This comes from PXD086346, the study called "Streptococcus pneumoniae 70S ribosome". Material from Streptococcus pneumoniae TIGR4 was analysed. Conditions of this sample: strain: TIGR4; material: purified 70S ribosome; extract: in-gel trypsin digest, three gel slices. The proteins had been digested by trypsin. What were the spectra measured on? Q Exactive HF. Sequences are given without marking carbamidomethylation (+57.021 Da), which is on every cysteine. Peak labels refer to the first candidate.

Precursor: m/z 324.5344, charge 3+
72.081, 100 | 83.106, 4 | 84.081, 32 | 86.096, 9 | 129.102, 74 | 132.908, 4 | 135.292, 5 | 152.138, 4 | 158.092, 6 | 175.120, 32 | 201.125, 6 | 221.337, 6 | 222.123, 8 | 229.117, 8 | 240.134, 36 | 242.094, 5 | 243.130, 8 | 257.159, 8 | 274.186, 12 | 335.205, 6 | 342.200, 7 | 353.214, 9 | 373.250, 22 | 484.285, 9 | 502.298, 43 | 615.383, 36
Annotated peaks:
72.081,imm V
502.298,y(4)
615.383,y(5)
84.081,imm K-NH3
175.120,y(1)
373.250,y(3)
274.186,y(2)
86.096,imm L/I
484.285,y(4)-H2O
229.117,b(2)
257.159,y(2)-NH3
342.200,internal-IEV
158.092,y(1)-NH3
201.125,a(2)
Best match: VEKIEVVR
Confidence: 99%
Not ruled out: none in contention
Mods: none | Molecular formula: C43H78N12O13 | Theoretical neutral mass: 970.5811 Da | Explained intensity: 66% | Bond coverage: 6 of 7 | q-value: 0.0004 | Protein: Large ribosomal subunit protein bL19 (rplS, Q97QC6) | Location: 81-88 | Protein's organism: Streptococcus pneumoniae | Residues the ladder does not order: V1-E2